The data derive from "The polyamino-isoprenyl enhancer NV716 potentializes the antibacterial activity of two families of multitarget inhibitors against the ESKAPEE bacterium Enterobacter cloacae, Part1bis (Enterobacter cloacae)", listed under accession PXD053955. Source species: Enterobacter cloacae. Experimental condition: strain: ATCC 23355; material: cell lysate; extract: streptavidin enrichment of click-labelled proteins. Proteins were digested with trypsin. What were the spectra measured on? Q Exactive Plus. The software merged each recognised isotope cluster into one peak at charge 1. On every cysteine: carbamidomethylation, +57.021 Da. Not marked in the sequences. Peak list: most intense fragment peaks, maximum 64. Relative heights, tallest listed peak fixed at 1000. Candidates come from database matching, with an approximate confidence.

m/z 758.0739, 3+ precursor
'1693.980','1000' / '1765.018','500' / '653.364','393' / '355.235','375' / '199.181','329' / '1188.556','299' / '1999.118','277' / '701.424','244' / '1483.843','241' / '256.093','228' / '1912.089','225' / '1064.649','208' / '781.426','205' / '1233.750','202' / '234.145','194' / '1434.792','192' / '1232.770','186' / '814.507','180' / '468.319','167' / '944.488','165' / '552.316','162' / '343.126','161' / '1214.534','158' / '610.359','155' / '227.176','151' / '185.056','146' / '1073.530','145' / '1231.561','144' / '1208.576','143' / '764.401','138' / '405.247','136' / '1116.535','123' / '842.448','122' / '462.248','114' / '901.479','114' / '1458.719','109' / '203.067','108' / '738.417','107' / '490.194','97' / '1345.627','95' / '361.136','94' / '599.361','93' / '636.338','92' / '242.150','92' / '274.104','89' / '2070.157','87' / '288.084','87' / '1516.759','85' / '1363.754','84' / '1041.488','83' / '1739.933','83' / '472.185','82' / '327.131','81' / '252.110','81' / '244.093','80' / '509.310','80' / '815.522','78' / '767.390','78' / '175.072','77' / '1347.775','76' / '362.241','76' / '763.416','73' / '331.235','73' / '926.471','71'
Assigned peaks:
a2 175.072
b2-H2O 185.056
internal LI-CO 199.181
b2 203.067
internal LI 227.176
internal GIA 242.150
internal HN 252.110
b3-H2O 256.093
b3 274.104
y3 331.235
b4-H2O 343.126
internal IGIA 355.235
b4 361.136
internal PLHN 462.248
b5-H2O 490.194
y7 701.424
y8 814.507
y10 1064.649
b12 1208.576
b13 1345.627
b14 1458.719
y14 1483.843
y16 1693.980
y17 1765.018
y18 1912.089
y19 1999.118
y20 2070.157
Hits:
1. DSASFAPLHNPAHLIGIAEALK | firm
Modified residues: none | Elemental formula: C103H162N28O30 | Monoisotopic mass: 2271.2012 Da | Matched intensity: 53% | Cleavages seen: 11 of 21 | Source protein: Acetate kinase (ackA, A0ABD0BSG2) | Organism: Enterobacter cloacae | Precursor neutral mass: 2271.200 Da